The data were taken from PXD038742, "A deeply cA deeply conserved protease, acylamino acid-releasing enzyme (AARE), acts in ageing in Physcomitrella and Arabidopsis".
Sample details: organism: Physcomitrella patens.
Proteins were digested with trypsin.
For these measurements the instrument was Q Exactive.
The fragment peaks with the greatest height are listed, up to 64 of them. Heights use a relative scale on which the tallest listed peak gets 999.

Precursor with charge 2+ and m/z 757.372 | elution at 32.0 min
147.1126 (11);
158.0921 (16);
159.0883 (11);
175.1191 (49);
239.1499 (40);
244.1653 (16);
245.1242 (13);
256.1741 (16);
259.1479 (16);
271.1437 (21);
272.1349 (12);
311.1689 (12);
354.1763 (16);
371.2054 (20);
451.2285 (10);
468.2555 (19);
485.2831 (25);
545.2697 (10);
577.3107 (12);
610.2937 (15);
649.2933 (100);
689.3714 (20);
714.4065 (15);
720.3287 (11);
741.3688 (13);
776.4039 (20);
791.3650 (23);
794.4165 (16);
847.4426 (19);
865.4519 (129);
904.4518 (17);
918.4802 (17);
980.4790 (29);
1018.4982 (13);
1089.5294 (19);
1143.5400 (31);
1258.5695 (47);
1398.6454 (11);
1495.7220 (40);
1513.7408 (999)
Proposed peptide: VRDYDAALNAYSR
Confidence: 0.99
Modifications: none; Elemental formula: C65H100N20O22; Theoretical neutral mass: 1512.7321 Da; Intensity explained: 86%; Bonds covered: 10 of 12; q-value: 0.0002; Observed mass: 1512.729 Da; Order taken from the database: V1-R2, Y11-S12
Peak identities: 158.0921 y1-NH3 | 175.1191 y1 | 239.1499 b2-NH3 | 245.1242 y2-NH3 | 256.1741 b2 | 354.1763 b3-NH3 | 371.2054 b3 | 545.2697 b10^2+ | 610.2937 y5 | 649.2933 b5 | 720.3287 b6 | 776.4039 y7-H2O | 791.3650 b7 | 794.4165 y7 | 847.4426 y8-H2O | 865.4519 y8 | 904.4518 b8 | 980.4790 y9 | 1018.4982 b9 | 1089.5294 b10 | 1143.5400 y10 | 1258.5695 y11 | 1513.7408 precursor